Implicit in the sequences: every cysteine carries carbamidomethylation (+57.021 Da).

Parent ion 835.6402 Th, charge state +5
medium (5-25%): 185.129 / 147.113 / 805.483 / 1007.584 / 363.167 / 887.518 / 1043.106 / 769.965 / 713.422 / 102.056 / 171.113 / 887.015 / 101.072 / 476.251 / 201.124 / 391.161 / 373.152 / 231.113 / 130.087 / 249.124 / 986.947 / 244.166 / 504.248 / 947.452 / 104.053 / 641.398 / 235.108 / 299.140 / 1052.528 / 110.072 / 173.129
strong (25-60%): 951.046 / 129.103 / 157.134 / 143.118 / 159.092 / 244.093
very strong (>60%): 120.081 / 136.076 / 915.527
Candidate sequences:
* AGDFLEANYM[+15.9949]NLQRSYTVAIAGYALAQMGRLKGPLLNK [90%]
Calculated mass: 4173.1503 Da; Share of listed intensity explained: 90%; Taxon: Homo sapiens
Annotation:
  101.072 a2
  102.056 Imm-E
  104.053 Imm-M
  120.081 Imm-F
  129.103 y1-H2O
  130.087 y1-NH3
  136.076 Imm-Y
  143.118 internal VA-CO
  147.113 y1
  157.134 internal AI-CO
  171.113 internal VA
  173.129 internal TV-CO
  185.129 internal AI
  201.124 internal TV
  235.108 internal YA
  244.093 b3
  244.166 y4++
  363.167 a4
  373.152 b4-H2O
  391.161 b4
  476.251 a5
  504.248 b5
  641.398 y6
  713.422 y13++
  769.965 y14++
  805.483 y15++
  887.015 y16++
  887.518 y16++ 13C
  915.527 y17++
  951.046 y18++
  986.947 b17-H2O++
  1007.584 y19++
  1043.106 y20++

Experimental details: Taxonomy: Homo sapiens. Sample conditions: material: blood plasma; clinical group: obesity; extract: undepleted plasma digest. The digesting enzyme was trypsin. Dissociation method: HCD.